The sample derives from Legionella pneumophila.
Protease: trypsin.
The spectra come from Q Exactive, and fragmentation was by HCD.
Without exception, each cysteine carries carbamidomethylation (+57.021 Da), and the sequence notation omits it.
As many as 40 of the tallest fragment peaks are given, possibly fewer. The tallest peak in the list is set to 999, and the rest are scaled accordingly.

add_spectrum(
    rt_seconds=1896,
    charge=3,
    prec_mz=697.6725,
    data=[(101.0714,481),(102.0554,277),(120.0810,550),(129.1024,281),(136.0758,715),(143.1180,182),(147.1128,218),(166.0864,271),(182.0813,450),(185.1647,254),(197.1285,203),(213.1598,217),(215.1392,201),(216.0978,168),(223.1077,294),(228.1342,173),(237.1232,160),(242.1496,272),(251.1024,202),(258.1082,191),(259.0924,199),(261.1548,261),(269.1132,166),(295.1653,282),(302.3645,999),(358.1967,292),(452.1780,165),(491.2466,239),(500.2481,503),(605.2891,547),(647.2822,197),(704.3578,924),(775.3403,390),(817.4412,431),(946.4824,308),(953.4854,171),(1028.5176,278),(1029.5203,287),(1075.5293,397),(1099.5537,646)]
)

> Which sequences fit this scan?
  ASQNVM(ox)QLQEEIVNTENK (0.99)

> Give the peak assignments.
y1+: 147.1128
y2+: 261.1548
y4+: 491.2466
y5+: 605.2891
y6+: 704.3578
y7+: 817.4412
y8+: 946.4824
y9+: 1075.5293
b5+: 500.2481
b6+: 647.2822
b7+: 775.3403
y1-H2O+: 129.1024
y4-H2O++: 237.1232
imm(Q): 101.0714
imm(E): 102.0554

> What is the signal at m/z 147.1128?
The ion y1+ accounts for m/z 147.1128: the last residue (K), charge 1+.

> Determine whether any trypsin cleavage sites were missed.
No.

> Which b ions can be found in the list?
b5, b6 and b7.

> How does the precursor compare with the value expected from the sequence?
Compared with the calculated m/z (697.6723), the error amounts to +0.3 ppm.